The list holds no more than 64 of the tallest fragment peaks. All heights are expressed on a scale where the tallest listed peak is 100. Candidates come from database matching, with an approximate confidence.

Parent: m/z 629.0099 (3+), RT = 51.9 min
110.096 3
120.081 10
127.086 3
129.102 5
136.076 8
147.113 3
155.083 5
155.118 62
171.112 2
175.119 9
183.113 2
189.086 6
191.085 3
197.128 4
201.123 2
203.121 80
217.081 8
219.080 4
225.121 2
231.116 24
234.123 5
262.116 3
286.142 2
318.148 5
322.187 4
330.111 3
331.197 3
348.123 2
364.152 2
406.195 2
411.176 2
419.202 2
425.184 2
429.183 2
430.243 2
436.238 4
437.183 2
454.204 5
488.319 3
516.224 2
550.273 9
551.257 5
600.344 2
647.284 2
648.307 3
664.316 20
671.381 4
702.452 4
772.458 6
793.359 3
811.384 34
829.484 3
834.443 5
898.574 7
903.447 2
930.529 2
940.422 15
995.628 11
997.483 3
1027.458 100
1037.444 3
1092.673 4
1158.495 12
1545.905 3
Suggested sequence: [Gln->pyro-Glu]-QLDPGGGQGPPPVTLAAAKK (confidence 0.90)
Theoretical neutral mass: 1884.0105 Da
Bonds covered: 7 of 19
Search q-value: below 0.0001
Source protein: Integrin alpha-3 (ITGA3, P26006)
Residues: 876-895
Organism: Homo sapiens
Precursor neutral mass: 1884.008 Da
Order taken from the database: Q1-L2, D3-G9, P12-V13, T14-L15, A16-K19
Matched peaks: 129.102 [y1-H2O+] | 147.113 [y1+] | 197.128 [a2+] | 225.121 [b2+] | 488.319 [y5+] | 702.452 [y7+] | 793.359 [b9+] | 898.574 [y9+] | 995.628 [y10+] | 1092.673 [y11+]
Probable second peptide in the scan: NFYYAAVPSAR (2+, m/z 629.82): 175.119 [y1+] | 262.116 [b2+] | 425.184 [b3+] | 430.243 [y4+] | 600.344 [y6+] | 671.381 [y7+] | 834.443 [y8+]

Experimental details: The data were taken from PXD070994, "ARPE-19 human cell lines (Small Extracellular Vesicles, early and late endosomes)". This sample is of Homo sapiens origin. Sample conditions: strain: ARPE-19; material: late endosomes; genotype: wild type. Protease: trypsin. Acquisition instrument: Q Exactive HF.